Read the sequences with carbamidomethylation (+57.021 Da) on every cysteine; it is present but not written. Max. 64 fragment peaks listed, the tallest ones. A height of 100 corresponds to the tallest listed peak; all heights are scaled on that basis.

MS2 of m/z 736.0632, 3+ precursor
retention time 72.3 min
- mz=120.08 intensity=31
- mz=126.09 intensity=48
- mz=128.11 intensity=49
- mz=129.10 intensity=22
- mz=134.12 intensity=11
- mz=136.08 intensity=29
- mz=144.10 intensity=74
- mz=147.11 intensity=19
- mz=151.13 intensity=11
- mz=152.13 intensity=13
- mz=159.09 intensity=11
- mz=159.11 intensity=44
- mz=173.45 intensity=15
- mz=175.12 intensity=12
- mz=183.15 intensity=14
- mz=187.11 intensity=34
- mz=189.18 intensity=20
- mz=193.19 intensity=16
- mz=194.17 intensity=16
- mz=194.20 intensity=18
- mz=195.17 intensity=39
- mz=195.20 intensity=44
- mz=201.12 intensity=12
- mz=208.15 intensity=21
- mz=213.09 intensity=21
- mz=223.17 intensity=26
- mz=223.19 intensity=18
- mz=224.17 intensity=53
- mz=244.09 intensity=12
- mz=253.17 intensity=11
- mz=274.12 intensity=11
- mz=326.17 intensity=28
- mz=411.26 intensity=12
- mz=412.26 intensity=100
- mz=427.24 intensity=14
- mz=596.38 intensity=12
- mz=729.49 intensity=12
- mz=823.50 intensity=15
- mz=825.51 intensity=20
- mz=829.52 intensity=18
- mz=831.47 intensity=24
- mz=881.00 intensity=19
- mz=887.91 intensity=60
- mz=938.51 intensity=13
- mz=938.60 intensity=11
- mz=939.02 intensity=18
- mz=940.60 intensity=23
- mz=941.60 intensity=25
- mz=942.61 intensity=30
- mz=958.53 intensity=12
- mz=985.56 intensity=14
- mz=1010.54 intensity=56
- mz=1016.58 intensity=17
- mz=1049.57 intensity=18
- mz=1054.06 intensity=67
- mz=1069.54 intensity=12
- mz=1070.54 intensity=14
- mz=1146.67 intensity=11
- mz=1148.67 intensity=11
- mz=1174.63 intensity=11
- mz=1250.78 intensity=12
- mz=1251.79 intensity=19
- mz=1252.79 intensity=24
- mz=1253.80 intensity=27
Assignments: 147.11 -> y(1)+ | 412.26 -> y(4)+ | 596.38 -> y(6)+ | 831.47 -> y(15)++ | 881.00 -> y(16)++ | 938.51 -> y(17)++ | 1010.54 -> y(19)++ | 1054.06 -> y(20)++ | 187.11 -> b(2)+ | 129.10 -> y(1)-H2O+ | 201.12 -> y(2)-NH3+ | 159.11 -> a(2)+ | 120.08 -> imm F | 939.02 -> y(17)++ isotope
Sequence: VSGSDVTLNFDKFSIALPPAK (prob. 0.90)
Elemental formula: C101H160N24O31; Mass error: -0.2 ppm; Matched intensity: 30%; Bonds covered: 8 of 20; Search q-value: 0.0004; Observed mass: 2205.168 Da; Order not shown by the fragments: G3-S4, T7-I15, A16-L17, P18-A20

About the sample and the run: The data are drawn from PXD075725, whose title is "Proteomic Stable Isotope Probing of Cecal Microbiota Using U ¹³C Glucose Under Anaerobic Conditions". Sample details: organism: mouse cecal microbiota; treatment: 100% U-13C glucose labelling; medium: deoxygenated M9 medium with 0.3 g/L sodium thioglycolate; setting: anaerobic incubation. Proteins were digested with trypsin. Instrument: Orbitrap Fusion Lumos, HCD.